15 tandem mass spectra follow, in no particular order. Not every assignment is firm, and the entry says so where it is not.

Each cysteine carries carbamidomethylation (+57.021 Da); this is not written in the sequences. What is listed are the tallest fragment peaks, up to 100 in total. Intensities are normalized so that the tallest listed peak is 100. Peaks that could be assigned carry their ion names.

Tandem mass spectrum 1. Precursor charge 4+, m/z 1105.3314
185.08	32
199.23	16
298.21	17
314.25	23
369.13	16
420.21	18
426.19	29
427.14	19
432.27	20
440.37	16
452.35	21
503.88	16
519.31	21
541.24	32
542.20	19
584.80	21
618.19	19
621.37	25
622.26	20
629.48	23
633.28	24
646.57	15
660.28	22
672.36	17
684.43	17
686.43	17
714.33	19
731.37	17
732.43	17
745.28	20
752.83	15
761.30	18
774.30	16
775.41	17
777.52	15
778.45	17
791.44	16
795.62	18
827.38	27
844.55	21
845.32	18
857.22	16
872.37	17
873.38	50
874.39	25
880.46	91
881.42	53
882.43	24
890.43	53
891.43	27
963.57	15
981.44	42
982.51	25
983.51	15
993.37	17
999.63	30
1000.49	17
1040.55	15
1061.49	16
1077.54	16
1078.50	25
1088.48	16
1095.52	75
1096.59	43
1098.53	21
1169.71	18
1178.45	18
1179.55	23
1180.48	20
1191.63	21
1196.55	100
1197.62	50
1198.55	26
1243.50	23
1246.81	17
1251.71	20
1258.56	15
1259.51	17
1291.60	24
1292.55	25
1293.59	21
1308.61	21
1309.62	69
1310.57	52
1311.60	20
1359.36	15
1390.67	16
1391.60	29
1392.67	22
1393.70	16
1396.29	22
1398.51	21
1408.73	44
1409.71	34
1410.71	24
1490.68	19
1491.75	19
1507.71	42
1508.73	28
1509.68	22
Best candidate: unknown

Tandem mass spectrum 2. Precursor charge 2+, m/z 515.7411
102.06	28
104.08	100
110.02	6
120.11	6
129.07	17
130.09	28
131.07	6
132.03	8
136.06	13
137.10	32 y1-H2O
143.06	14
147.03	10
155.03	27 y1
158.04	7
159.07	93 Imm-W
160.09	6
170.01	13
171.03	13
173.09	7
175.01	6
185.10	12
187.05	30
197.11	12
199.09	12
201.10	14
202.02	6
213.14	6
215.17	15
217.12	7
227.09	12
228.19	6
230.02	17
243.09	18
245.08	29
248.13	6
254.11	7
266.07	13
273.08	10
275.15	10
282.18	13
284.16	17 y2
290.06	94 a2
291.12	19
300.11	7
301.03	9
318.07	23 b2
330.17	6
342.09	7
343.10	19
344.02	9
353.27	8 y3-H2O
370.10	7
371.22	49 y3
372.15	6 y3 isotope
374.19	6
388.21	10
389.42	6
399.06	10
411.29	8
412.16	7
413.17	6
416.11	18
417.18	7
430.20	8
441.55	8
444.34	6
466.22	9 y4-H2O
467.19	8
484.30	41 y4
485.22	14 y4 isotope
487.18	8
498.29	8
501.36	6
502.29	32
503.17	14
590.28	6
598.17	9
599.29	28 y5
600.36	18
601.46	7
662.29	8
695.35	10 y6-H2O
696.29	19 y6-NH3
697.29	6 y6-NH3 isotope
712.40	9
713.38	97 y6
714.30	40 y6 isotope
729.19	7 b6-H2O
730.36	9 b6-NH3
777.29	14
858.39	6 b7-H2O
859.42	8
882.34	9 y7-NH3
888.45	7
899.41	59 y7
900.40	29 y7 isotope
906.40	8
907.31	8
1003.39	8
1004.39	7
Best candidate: MWNDLSEK[Label:13C(6)15N(2)], 99%
Chemical formula: C38[13C]6H67N9[15N]2O15S; Theoretical neutral mass: 1029.4681 Da; Matched intensity: 44%; Protein match: Nucleolar transcription factor 1 (UBTF, P17480); Species: Homo sapiens

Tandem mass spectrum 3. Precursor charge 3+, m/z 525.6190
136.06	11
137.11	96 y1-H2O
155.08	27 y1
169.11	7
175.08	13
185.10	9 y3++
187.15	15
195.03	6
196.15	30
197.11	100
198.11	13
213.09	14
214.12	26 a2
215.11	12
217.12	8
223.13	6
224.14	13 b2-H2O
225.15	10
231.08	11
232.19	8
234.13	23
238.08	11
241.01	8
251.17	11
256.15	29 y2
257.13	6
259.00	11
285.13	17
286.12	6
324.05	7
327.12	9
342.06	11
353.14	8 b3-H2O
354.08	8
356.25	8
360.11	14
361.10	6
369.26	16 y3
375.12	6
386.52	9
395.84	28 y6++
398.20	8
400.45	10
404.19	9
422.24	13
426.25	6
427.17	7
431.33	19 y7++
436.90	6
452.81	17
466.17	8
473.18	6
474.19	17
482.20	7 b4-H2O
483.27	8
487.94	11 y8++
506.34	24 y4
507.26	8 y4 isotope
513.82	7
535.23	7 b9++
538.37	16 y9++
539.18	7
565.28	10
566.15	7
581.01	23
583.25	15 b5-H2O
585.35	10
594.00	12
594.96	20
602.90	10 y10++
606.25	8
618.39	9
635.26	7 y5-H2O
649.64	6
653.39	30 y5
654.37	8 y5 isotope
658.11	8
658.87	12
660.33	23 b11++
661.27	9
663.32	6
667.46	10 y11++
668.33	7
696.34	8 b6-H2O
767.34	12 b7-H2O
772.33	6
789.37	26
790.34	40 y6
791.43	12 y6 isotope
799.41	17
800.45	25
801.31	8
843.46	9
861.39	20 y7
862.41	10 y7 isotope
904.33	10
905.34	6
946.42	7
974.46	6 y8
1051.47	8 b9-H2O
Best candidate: QIEETLAHFHLTK[Label:13C(6)15N(2)], 99%
Chemical formula: C65[13C]6H111N17[15N]2O21; Theoretical neutral mass: 1573.8344 Da; Matched intensity: 41%; Protein match: Hexokinase-1 (HK1, P19367); Species: Homo sapiens

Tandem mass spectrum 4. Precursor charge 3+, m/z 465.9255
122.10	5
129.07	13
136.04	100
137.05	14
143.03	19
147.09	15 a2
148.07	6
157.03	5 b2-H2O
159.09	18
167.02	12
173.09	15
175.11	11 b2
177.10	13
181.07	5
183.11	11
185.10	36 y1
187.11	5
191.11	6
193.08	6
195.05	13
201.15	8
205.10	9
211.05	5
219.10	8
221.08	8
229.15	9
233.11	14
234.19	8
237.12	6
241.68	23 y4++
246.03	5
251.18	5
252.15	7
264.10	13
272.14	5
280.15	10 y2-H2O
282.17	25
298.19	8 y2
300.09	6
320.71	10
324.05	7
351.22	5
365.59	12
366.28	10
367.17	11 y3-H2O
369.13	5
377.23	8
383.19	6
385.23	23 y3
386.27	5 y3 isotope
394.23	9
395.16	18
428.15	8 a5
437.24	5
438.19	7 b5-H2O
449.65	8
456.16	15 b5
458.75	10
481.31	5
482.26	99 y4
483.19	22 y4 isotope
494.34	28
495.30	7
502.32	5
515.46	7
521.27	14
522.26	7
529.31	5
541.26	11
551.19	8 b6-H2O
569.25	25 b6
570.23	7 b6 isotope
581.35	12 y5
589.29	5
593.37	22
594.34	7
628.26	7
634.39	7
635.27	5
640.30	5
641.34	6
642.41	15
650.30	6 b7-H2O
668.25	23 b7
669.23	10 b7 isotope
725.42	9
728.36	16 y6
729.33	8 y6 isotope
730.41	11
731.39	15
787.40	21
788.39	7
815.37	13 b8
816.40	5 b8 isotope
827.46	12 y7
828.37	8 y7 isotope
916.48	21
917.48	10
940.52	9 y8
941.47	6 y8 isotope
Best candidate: SSGSHLVFVPSLR[Label:13C(6)15N(4)], 99%
Chemical formula: C56[13C]6H100N14[15N]4O18; Theoretical neutral mass: 1394.7546 Da; Matched intensity: 38%; Protein match: DNA polymerase alpha subunit B (POLA2, Q14181); Species: Homo sapiens

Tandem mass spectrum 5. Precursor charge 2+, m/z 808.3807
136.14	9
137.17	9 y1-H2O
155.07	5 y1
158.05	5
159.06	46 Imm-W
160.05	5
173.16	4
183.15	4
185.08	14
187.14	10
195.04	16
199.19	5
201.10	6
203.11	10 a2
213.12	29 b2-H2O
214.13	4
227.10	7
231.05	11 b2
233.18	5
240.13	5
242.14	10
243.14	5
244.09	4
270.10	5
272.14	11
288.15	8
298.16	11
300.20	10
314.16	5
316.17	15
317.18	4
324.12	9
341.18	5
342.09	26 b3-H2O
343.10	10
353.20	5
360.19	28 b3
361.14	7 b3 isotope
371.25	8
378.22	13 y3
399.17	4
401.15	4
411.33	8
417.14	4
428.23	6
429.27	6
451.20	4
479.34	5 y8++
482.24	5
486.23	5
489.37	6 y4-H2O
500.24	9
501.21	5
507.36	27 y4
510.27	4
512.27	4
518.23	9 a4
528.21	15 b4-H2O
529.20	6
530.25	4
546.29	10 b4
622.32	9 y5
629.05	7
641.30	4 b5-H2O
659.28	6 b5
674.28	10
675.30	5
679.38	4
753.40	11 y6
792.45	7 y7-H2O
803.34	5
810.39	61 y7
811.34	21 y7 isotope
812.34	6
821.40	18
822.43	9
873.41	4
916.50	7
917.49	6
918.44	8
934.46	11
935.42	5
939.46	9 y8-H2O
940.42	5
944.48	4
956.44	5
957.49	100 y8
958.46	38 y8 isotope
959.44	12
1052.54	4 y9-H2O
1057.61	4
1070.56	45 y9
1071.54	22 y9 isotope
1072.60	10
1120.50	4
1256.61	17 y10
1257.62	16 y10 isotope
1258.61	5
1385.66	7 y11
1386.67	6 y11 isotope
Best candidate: ETEWLFGMDEGR[Label:13C(6)15N(4)]K[Label:13C(6)15N(2)], 99%
Chemical formula: C58[13C]12H104N12[15N]6O23S; Theoretical neutral mass: 1614.7467 Da; Matched intensity: 58%; Protein match: eEF1A lysine and N-terminal methyltransferase (METTL13, Q8N6R0); Species: Homo sapiens

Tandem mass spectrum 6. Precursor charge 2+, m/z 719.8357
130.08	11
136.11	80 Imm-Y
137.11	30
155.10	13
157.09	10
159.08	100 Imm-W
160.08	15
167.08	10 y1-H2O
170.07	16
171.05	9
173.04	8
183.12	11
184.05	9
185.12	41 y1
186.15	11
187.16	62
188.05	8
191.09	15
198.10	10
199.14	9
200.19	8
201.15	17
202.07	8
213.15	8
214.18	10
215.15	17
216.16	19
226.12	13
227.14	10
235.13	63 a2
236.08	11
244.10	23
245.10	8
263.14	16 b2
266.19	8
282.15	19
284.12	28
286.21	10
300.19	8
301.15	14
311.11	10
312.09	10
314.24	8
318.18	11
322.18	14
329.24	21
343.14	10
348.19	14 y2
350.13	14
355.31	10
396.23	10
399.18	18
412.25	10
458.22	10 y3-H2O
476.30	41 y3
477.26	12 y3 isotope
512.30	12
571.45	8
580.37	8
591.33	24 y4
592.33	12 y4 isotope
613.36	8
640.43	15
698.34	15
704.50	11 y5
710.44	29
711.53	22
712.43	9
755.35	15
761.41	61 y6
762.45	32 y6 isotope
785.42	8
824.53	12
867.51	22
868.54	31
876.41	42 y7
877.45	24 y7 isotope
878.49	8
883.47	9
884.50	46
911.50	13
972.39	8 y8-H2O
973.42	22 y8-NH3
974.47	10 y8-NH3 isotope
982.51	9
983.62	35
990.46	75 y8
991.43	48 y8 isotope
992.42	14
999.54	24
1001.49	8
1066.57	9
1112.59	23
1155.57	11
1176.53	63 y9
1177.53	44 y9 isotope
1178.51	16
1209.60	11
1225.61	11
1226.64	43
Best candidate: VYWNDGLDQYR[Label:13C(6)15N(4)], 99%
Chemical formula: C59[13C]6H89N13[15N]4O20; Theoretical neutral mass: 1437.6552 Da; Matched intensity: 43%; Protein match: Bifunctional 3'-phosphoadenosine 5'-phosphosulfate synthase 1 (PAPSS1, O43252); Species: Homo sapiens

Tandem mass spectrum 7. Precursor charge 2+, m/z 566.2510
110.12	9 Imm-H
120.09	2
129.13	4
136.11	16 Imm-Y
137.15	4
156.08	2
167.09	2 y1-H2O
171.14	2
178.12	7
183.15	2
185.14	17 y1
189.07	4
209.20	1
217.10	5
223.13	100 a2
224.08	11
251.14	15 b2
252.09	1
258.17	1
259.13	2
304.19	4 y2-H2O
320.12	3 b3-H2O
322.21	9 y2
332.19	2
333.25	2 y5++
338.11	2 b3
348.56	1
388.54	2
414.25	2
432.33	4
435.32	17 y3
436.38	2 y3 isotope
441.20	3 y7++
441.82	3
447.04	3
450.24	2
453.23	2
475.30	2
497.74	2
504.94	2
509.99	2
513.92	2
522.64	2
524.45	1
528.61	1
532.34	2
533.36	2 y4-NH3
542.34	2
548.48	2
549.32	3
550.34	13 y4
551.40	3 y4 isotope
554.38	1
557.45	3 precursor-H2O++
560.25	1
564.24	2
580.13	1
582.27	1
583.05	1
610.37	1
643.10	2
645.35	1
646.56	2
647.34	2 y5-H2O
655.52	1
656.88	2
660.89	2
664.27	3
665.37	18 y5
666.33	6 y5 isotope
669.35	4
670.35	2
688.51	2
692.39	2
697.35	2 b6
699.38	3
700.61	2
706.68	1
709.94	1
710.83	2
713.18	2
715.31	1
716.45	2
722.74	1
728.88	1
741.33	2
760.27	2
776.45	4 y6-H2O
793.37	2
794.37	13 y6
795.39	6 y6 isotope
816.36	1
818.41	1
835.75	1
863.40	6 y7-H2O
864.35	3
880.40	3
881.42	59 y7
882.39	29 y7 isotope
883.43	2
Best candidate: SYSEDDIHR[Label:13C(6)15N(4)], 99%
Chemical formula: C40[13C]6H68N10[15N]4O19; Theoretical neutral mass: 1130.4868 Da; Matched intensity: 70%

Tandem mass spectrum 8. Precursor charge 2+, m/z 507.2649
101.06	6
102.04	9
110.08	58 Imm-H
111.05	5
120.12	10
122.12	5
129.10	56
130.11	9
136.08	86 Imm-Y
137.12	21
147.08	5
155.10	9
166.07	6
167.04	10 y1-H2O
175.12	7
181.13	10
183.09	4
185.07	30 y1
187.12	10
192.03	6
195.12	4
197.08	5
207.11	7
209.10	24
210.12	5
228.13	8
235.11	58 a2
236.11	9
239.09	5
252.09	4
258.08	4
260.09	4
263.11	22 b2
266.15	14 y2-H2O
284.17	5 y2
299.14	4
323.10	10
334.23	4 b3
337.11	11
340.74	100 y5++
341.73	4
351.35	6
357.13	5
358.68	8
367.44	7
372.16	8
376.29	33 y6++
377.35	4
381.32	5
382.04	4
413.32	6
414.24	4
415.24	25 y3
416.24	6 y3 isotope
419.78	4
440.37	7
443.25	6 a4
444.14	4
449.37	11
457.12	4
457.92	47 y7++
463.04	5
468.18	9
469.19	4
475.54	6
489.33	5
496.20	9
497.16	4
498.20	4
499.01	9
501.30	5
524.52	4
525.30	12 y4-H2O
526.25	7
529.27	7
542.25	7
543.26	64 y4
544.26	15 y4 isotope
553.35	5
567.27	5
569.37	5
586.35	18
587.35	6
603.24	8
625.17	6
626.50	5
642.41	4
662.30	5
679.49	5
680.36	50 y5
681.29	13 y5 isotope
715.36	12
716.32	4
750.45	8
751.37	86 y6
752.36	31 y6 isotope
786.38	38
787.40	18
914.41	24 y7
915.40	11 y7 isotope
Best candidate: VYAHQMVR[Label:13C(6)15N(4)], 99%
Chemical formula: C38[13C]6H70N10[15N]4O11S; Theoretical neutral mass: 1012.5152 Da; Matched intensity: 57%; Protein match: DNA mismatch repair protein Mlh1 (MLH1, P40692); Species: Homo sapiens

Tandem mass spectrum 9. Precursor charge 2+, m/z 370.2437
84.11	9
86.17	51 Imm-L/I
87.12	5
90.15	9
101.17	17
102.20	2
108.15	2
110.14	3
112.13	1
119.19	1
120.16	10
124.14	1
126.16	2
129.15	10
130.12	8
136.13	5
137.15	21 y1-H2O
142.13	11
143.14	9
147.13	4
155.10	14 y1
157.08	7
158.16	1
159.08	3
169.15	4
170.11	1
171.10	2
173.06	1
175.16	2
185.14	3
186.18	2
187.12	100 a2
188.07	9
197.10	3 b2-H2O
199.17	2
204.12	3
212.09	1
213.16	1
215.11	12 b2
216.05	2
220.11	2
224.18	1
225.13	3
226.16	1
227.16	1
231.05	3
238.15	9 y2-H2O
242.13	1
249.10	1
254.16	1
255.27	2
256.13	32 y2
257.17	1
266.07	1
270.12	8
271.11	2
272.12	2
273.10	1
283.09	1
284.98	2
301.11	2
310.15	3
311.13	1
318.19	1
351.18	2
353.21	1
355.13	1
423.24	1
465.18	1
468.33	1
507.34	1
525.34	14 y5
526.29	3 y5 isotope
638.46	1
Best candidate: TIGVITK[Label:13C(6)15N(2)], 95%
Chemical formula: C27[13C]6H62N6[15N]2O10; Theoretical neutral mass: 738.4731 Da; Matched intensity: 56%

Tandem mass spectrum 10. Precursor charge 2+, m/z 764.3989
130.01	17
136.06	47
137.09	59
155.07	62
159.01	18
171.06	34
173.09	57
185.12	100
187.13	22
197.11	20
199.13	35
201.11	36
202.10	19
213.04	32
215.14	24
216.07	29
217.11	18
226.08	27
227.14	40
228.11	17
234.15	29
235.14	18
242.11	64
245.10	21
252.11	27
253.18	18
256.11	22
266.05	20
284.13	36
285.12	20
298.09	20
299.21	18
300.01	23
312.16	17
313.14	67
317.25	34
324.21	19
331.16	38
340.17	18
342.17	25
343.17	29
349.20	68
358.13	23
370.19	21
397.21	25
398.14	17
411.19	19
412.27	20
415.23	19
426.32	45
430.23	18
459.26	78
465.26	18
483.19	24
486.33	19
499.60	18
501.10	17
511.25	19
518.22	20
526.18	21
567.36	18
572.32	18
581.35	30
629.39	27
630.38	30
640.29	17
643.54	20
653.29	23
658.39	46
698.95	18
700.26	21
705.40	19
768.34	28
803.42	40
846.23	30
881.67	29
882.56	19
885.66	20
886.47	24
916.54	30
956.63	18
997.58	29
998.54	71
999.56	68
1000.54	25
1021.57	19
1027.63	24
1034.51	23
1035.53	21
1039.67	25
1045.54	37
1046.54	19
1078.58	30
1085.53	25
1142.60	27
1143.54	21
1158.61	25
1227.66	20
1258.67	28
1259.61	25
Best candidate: unknown

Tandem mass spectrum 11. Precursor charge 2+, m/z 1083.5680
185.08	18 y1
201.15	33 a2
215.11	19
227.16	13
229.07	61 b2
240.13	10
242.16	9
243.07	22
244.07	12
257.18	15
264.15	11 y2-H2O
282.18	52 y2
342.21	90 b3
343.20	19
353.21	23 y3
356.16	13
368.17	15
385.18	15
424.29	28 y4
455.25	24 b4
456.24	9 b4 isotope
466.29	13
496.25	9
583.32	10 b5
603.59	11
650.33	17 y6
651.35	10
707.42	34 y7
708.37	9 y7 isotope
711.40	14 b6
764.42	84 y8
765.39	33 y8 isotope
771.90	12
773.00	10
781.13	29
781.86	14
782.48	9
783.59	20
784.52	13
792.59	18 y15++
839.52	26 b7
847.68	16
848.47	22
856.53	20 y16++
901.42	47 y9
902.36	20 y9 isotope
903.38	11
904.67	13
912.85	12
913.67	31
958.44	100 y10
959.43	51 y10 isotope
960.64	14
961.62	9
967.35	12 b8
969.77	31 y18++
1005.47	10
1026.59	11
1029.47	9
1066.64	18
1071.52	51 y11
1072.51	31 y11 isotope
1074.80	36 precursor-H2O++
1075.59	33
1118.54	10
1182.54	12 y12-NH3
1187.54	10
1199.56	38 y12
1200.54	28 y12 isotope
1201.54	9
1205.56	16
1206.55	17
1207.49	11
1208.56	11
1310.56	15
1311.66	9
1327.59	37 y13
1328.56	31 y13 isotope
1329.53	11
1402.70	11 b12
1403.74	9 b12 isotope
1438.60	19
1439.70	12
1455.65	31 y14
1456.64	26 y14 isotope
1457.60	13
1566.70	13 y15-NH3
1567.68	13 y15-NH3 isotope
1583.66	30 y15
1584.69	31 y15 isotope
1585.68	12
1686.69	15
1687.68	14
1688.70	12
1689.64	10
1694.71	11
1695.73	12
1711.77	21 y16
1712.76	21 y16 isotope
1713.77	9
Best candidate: DILLQQQQQLGHGGPEAAPR[Label:13C(6)15N(4)], 99%
Chemical formula: C86[13C]6H150N26[15N]4O30; Theoretical neutral mass: 2165.1217 Da; Matched intensity: 63%; Protein match: Interferon regulatory factor 2-binding protein 2 (IRF2BP2, Q7Z5L9); Species: Homo sapiens

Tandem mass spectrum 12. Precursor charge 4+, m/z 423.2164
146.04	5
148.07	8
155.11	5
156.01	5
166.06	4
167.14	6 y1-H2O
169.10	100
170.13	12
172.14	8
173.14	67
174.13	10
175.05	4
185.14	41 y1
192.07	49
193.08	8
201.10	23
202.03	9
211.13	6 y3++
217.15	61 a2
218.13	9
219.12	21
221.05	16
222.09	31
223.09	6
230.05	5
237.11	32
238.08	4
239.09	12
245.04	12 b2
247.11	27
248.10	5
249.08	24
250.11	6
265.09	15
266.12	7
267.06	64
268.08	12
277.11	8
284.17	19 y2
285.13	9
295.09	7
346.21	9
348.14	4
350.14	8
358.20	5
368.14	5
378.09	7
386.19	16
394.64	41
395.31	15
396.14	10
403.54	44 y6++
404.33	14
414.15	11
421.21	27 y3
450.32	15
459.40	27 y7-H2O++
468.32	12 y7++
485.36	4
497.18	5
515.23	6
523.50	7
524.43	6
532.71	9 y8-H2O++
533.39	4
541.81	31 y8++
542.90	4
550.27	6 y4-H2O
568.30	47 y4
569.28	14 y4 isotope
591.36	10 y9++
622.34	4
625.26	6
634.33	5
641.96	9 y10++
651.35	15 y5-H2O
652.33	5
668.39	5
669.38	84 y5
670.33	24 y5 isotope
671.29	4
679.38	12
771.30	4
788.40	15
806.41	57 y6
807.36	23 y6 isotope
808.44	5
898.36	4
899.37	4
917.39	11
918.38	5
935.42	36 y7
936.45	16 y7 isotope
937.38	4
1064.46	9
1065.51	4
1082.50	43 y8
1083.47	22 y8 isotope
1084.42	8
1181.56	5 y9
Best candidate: IMYTVFEHTFHVR[Label:13C(6)15N(4)], 99%
Chemical formula: C73[13C]6H114N16[15N]4O19S; Theoretical neutral mass: 1688.8373 Da; Matched intensity: 43%; Protein match: Glycine--tRNA ligase (GARS1, P41250); Species: Homo sapiens

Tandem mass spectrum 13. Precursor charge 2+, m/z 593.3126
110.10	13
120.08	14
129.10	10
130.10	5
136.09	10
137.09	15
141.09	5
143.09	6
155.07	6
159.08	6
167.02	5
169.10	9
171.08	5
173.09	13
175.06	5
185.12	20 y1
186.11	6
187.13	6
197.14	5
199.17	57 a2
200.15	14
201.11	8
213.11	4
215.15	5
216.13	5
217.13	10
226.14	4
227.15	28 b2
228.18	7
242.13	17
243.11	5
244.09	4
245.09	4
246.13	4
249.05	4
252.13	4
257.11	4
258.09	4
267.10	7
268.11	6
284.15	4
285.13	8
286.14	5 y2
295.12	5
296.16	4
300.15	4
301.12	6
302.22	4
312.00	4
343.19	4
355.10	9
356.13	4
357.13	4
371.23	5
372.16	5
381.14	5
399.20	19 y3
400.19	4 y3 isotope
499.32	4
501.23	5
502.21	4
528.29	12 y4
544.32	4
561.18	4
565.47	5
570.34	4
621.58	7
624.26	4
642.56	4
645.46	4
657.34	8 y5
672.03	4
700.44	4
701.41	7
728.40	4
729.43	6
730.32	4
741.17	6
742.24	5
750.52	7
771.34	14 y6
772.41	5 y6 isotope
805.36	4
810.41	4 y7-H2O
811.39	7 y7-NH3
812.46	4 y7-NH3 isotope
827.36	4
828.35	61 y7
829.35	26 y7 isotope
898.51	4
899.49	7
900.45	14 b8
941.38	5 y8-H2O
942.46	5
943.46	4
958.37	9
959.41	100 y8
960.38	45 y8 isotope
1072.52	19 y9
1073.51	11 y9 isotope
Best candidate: ILMGNEELTR[Label:13C(6)15N(4)], 99%
Chemical formula: C43[13C]6H86N10[15N]4O17S; Theoretical neutral mass: 1184.6099 Da; Matched intensity: 50%; Protein match: THO complex subunit 1 (THOC1, Q96FV9); Species: Homo sapiens

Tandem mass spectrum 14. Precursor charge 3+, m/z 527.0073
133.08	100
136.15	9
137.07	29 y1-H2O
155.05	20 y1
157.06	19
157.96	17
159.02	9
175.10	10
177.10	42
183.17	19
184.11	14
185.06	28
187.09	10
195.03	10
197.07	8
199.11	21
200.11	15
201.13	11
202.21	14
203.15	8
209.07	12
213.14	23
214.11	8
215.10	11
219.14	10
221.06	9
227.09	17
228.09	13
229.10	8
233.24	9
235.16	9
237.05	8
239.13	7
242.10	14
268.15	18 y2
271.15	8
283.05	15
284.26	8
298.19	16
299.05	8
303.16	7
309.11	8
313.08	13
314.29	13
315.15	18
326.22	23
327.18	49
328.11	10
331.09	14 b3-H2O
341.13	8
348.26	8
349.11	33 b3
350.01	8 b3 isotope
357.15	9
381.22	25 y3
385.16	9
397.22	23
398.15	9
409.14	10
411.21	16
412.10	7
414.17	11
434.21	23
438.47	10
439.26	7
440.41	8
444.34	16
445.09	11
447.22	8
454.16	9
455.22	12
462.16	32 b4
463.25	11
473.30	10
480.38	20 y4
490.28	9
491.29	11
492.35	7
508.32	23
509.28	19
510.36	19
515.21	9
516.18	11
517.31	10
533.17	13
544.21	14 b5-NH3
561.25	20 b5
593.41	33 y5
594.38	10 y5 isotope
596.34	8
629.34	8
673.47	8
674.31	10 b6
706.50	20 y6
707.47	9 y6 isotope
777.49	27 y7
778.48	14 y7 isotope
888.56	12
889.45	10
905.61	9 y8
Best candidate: FSNLVLQALLVLLK[Label:13C(6)15N(2)], 99%
Chemical formula: C70[13C]6H131N15[15N]2O18; Theoretical neutral mass: 1578.0000 Da; Matched intensity: 24%; Protein match: Vesicle-fusing ATPase (NSF, P46459); Species: Homo sapiens

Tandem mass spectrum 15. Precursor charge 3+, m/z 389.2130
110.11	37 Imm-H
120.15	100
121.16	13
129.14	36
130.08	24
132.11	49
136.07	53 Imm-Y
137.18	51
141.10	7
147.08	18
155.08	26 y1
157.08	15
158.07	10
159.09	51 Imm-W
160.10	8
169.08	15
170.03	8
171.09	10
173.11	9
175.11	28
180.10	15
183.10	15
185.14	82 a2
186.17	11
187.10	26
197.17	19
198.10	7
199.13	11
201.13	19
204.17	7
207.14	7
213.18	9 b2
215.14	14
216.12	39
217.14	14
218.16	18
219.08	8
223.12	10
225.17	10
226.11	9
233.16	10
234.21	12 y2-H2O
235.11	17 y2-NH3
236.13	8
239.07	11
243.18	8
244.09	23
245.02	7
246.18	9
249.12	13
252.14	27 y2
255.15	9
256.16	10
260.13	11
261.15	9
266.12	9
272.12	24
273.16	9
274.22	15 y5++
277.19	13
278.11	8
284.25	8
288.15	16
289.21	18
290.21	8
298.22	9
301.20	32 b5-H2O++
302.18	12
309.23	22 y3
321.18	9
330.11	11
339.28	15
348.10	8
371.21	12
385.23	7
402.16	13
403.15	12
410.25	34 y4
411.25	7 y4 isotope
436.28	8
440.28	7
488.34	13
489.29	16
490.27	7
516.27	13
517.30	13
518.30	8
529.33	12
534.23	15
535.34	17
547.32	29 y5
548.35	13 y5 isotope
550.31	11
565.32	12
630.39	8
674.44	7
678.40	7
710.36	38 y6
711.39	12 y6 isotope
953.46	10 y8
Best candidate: IVGWYHTGPK[Label:13C(6)15N(2)], 99%
Chemical formula: C50[13C]6H80N12[15N]2O13; Theoretical neutral mass: 1164.6171 Da; Matched intensity: 31%; Protein match: 26S proteasome non-ATPase regulatory subunit 7 (PSMD7, P51665); Species: Homo sapiens

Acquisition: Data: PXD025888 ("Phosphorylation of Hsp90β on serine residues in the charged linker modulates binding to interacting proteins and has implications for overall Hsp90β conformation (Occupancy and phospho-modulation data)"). The sample material stems from Homo sapiens. Hsp90β immunopurified, SDS-PAGE, trypsin/LysC digestion, SILAC heavy reference mixed 1:1; or miST digestion with TiO2 phosphopeptide enrichment. Orbitrap Fusion, nanoLC C18, PRM or DDA. These spectra were measured on Orbitrap Fusion. Fragment masses are of low resolution, good to about 0.5 m/z.